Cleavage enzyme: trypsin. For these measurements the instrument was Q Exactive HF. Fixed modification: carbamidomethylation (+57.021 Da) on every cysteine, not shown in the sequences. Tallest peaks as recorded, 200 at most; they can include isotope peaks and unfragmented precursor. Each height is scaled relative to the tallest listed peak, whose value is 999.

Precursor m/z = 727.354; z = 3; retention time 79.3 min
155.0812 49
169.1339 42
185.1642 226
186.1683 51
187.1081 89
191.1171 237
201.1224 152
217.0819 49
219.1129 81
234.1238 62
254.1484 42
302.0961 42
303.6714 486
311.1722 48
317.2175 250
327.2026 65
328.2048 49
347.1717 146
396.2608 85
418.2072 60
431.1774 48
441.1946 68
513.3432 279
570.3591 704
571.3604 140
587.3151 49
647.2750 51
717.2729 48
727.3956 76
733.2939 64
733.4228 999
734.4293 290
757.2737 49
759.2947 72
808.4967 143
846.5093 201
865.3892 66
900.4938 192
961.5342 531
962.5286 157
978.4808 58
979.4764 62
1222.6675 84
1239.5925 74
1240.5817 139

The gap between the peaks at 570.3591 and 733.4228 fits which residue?
The distance between the peaks is 163.0637, which fits the residue mass of tyrosine (Y), 163.0633.

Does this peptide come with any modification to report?
No modification to report.

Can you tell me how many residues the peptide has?
Length: 20 residues.

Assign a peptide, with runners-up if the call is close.
1) AFQANDEQTDVDIYGPVGIK (prob. 99%)

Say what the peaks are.
mz,ion
155.0812,int GP
191.1171,a2
217.0819,int TD
219.1129,b2
254.1484,int GPV
311.1722,int GPVG
317.2175,y3
347.1717,b3
418.2072,b4
431.1774,int TDVD
513.3432,y5
570.3591,y6
571.3604,y6 iso1
647.2750,b6
733.4228,y7
734.4293,y7 iso1
759.2947,b7-NH3
846.5093,y8
961.5342,y9